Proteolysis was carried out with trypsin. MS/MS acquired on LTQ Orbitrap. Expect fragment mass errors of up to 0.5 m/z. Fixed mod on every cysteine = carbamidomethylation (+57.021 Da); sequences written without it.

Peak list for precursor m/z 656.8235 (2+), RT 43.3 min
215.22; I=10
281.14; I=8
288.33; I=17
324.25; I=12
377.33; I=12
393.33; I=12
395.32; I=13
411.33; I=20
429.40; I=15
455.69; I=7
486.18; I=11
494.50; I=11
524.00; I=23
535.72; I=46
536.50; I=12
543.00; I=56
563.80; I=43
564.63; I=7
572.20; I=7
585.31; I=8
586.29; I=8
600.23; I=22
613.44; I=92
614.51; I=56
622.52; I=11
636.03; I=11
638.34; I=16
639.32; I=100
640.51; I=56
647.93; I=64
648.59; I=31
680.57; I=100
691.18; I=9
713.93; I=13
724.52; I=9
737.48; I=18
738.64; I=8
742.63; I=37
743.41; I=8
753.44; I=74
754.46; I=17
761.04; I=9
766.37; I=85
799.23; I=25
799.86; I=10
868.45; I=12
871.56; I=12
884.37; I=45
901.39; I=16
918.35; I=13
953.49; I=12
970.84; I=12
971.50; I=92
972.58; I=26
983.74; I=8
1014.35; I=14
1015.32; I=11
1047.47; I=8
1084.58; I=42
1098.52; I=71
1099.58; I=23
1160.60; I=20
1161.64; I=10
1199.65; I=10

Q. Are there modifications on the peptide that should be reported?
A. Yes, this peptide has a heavy SILAC label on K11.

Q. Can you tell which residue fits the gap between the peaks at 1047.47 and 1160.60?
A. Spacing 113.13 -> leucine or isoleucine (L/I), residue mass 113.08.

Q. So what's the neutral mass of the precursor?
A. It comes to 1311.632 Da, via (m/z − 1.00728) × 2.

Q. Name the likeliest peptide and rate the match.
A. ITDDMDQVELK(+6.02)
P(correct): 99%
Competing matches: none in contention

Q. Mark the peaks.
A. 395.32 -> y3; 494.50 -> y4; 622.52 -> y5; 737.48 -> y6; 868.45 -> y7; 983.74 -> y8; 1098.52 -> y9; 1199.65 -> y10; 600.23 -> y10^2; 215.22 -> b2; 691.18 -> b6; 918.35 -> b8; 1047.47 -> b9; 1160.60 -> b10; 377.33 -> y3-H2O; 901.39 -> b8-NH3; 647.93 -> precursor-H2O^2; 738.64 -> y6 M+1; 1099.58 -> y9 M+1; 1161.64 -> b10 M+1

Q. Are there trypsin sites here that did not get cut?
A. None present.

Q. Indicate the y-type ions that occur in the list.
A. y3, y4, y5, y6, y7, y8, y9 and y10.

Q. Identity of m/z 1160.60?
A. The peak at m/z 1160.60 is the ion b10, which here means the first 10 residues (ITDDMDQVEL), charge 1+.

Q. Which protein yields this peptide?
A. DnaJ homolog subfamily A member 4 (Dnaja4, Q9JMC3), residues 355 to 365.